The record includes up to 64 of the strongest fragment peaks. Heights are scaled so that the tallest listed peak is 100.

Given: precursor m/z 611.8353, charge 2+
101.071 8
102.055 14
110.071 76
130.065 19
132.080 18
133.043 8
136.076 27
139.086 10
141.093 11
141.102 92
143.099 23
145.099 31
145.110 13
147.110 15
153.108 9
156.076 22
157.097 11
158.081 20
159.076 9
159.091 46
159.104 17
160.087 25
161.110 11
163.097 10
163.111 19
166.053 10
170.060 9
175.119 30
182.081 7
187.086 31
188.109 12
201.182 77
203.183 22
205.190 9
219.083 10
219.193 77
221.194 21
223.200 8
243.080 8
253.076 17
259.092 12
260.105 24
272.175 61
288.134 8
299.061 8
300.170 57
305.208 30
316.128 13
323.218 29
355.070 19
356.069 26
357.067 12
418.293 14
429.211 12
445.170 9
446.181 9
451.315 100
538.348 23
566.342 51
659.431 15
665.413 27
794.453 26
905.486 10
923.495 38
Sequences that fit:
1. LWEEVDK(itraq8) (0.98)
Chemical formula: C49[13C]7H87N12[15N]O17 | Explained intensity: 29% | Cleavages seen: 5 of 6 | Residues whose order the peaks leave open: L1-W2
Fragment annotation:
* 451.315 = y1
* 566.342 = y2
* 665.413 = y3
* 794.453 = y4
* 923.495 = y5
* 300.170 = b2
* 429.211 = b3
* 905.486 = y5-H2O
* 272.175 = a2
* 445.170 = internal-WEE
* 102.055 = immonium E
* 159.091 = immonium W

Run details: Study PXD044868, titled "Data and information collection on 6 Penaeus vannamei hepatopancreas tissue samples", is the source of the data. Material from Penaeus vannamei was analysed. Recorded for this sample: material: hepatopancreas; treatment: white spot syndrome virus infection; time: 12 h post infection. Proteolysis was carried out with trypsin. Acquisition was done on Q Exactive HF.